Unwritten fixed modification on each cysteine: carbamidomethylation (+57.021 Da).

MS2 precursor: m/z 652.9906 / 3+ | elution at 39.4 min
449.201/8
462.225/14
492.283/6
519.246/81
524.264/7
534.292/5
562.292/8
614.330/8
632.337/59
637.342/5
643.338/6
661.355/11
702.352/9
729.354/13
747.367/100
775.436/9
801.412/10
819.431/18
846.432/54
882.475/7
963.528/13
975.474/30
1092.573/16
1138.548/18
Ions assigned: 462.225 y4 | 519.246 y5 +G | 632.337 y6 +L | 747.367 y7 +D | 846.432 y8 +V | 975.474 y9 +E | 1138.548 y10 +Y | 562.292 b5 | 661.355 b6 +V | 819.431 b8 +SA | 614.330 y6-18 | 729.354 y7-18 | 643.338 b6-18 | 801.412 b8-18 | 534.292 a5 | 449.201 FSDV internal
Peptide candidates:
1. VLFSDVSAYEVDLGTDAR, 99%
Calculated mass: 1955.9476 Da
Error: +1.2 ppm
Explained intensity: 86%
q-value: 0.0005
Residues the ladder does not order: V1-D5, S7-A8, T15-R18

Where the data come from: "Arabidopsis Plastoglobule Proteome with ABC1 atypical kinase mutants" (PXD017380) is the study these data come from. Organism(s): Arabidopsis thaliana. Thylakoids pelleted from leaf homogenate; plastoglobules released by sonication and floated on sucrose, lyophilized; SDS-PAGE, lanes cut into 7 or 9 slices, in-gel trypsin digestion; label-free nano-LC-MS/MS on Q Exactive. The sample: strain: Col-0; time: 2.5 weeks growth; medium: soil, 16 hour photoperiod. Peptides were generated by digestion with trypsin. Data acquired on Q Exactive.